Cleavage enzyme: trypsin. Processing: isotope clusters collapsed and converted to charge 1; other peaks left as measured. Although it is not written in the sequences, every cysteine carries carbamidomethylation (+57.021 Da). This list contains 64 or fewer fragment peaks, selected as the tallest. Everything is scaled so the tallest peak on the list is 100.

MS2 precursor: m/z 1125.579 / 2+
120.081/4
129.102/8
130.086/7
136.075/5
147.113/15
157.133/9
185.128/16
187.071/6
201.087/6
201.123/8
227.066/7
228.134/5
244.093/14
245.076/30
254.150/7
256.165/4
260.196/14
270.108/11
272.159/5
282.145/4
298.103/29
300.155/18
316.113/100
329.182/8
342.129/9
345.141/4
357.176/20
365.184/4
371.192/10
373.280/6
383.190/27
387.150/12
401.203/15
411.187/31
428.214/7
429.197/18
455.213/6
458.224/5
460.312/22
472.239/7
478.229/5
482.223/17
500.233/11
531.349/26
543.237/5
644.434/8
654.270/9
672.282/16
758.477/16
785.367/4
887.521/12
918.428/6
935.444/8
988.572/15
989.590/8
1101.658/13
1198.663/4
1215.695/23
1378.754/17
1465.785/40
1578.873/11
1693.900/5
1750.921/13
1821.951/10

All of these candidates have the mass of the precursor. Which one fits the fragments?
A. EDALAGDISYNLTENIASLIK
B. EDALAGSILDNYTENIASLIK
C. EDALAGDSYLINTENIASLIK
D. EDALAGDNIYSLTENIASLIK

Answer A: EDALAGDISYNLTENIASLIK. Matching b and y ions: 23 for A, 16 for B, 19 for C and 19 for D.

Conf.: almost certain
Peak annotations: b3 316.113, y13 1465.785, b4-18 411.187, b2 245.076, b3-18 298.103, y5 531.349, y11 1215.695, y4 460.312, internal ENI 357.176, b4 429.197, internal DAL 300.155, y12 1378.754, b5-18 482.223, b7 672.282, internal AL 185.128, y7 758.477, y9 988.572, a4 401.203, y1 147.113, y2 260.196, internal EN 244.093, y10 1101.658, y16 1750.921, y8 887.521, y14 1578.873, b5 500.233, internal DALA 371.192, y17 1821.951, b7-18 654.270, internal AL-28 157.133, internal IS 201.123, internal NLT 329.182, y6 644.434, y1-18 129.102, b2-18 227.066, internal ENIA 428.214, a5 472.239, internal IAS-18 254.150, y1-17 130.086, y3 373.280, internal DA 187.071, internal NL 228.134, internal ISYN 478.229, internal IAS 272.159, internal NLTE 458.224, y15 1693.900, imm Y 136.075, internal TEN 345.141, internal ALA 256.165, y11-17 1198.663, b8 785.367